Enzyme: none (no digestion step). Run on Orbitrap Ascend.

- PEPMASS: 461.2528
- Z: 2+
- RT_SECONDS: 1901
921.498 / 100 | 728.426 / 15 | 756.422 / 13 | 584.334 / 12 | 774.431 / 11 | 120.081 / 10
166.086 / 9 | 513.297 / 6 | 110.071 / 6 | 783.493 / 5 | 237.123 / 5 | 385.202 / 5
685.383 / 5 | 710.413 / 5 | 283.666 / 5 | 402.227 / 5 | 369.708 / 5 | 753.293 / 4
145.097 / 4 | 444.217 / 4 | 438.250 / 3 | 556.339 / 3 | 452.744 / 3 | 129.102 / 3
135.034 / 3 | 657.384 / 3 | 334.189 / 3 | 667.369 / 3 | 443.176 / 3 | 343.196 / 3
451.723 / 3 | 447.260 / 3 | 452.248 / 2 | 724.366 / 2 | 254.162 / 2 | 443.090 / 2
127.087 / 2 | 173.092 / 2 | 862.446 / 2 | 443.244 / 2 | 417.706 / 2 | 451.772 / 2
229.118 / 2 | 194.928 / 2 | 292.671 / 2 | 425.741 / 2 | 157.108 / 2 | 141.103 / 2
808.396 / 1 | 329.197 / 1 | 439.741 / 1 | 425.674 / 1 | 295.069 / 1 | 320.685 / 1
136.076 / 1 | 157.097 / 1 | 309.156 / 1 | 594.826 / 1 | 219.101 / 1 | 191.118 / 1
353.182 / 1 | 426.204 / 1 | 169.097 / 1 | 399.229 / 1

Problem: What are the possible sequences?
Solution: RPMKATAF, 0.99

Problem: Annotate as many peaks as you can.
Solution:
imm. F: 120.081
y1: 166.086
y2: 237.123
b2: 254.162
b5-H2O++: 283.666
b5++: 292.671
b6-H2O++: 334.189
b6++: 343.196
b7-H2O++: 369.708
b3: 385.202
prec-H2O++: 452.248
prec-NH3++: 452.744
b4: 513.297
a5: 556.339
b5: 584.334
a6: 657.384
b6-H2O: 667.369
b6: 685.383
a7: 728.426
b7: 756.422
prec: 921.498

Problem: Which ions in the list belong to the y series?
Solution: y1 and y2.